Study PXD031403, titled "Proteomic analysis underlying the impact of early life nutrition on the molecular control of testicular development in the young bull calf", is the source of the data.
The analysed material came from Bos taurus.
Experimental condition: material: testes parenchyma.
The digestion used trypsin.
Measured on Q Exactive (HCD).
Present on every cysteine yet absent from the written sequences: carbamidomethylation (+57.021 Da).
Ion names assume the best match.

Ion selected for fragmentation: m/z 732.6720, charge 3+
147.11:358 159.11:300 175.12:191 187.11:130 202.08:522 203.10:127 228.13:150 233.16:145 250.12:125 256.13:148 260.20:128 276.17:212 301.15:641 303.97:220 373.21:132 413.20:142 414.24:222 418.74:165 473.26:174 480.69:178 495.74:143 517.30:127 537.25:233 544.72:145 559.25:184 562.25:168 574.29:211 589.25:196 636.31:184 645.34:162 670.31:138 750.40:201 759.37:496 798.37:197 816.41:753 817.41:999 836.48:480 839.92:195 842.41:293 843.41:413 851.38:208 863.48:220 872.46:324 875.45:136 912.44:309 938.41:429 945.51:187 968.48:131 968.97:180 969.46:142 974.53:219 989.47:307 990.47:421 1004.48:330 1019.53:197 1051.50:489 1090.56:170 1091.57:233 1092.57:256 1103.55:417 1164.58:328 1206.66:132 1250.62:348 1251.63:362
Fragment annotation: 175.12 is y1 +R | 574.29 is y5 | 645.34 is y6 +A | 759.37 is y7 +N | 872.46 is y8 +I | 1019.53 is y9 +F | 1090.56 is y10 +A
Rank 1: M[+15.9949]PPYDEQTQAFINAAQEAR - highly likely
PTMs: oxidation on M1
Chemical formula: C94H142N26O33S
Calculated monoisotopic mass: 2194.9953 Da
Precursor mass error: -0.5 ppm
Explained intensity: 10%
Backbone bonds with an ion: 7 of 18
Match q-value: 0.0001
Protein: Glucosidase 2 subunit beta (PRKCSH, Q28034)
Taxon: Bos taurus
Stretches of unproven order: M1-Q9, A15-A18
Another precursor seems to contribute: SNVLLSFDDTPEK (2+), giving 147.11 is y1 | 202.08 is b2 | 301.15 is b3 | 373.21 is y3 | 414.24 is b4 | 851.38 is y7 | 938.41 is y8 | 1051.50 is y9 | 1164.58 is y10